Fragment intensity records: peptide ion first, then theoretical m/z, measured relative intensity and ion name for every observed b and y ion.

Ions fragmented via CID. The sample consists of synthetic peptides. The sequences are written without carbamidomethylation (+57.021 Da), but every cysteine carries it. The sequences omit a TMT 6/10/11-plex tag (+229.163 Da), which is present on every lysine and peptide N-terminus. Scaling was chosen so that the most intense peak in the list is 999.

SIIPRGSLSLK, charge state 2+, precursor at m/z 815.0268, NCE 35
    {317.202, 257} b1+
    {376.276, 471} y1+
    {430.286, 628} b2+
    {489.360, 185} y2+
    {495.319, 29} y7++
    {527.335, 43} b8++
    {543.370, 999} b3+
    {543.845, 300} y8++
    {570.851, 71} b9++
    {576.392, 243} y3+
    {600.387, 157} y9++
    {627.393, 157} b10++
    {640.423, 14} b4+
    {656.929, 71} y10++
    {689.476, 100} y4+
    {776.508, 143} y5+
    {796.524, 485} b5+
    {833.529, 442} y6+
    {853.546, 29} b6+
    {940.578, 57} b7+
    {989.630, 43} y7+
    {1053.662, 128} b8+
    {1086.683, 728} y8+
    {1140.694, 128} b9+
    {1199.767, 200} y9+
    {1253.778, 314} b10+
    {1312.851, 114} y10+

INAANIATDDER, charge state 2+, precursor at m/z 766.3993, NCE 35
    {304.162, 709} y2+
    {343.254, 100} b1+
    {419.188, 200} y3+
    {457.297, 110} b2+
    {528.334, 110} b3+
    {534.215, 20} y4+
    {599.371, 110} b4+
    {635.263, 40} y5+
    {706.300, 100} y6+
    {713.414, 160} b5+
    {819.384, 50} y7+
    {826.498, 220} b6+
    {897.536, 160} b7+
    {933.427, 80} y8+
    {998.583, 70} b8+
    {1004.464, 100} y9+
    {1075.501, 80} y10+
    {1113.610, 350} b9+
    {1189.544, 280} y11+
    {1228.637, 999} b10+
    {1357.680, 110} b11+

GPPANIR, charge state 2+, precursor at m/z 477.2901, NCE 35
    {175.119, 360} y1+
    {237.145, 20} y4++
    {285.672, 20} y5++
    {287.192, 420} b1+
    {288.203, 130} y2+
    {334.198, 100} y6++
    {384.244, 150} b2+
    {402.246, 70} y3+
    {552.334, 440} b4+
    {570.336, 200} y5+
    {666.377, 999} b5+
    {667.389, 859} y6+
    {779.461, 460} b6+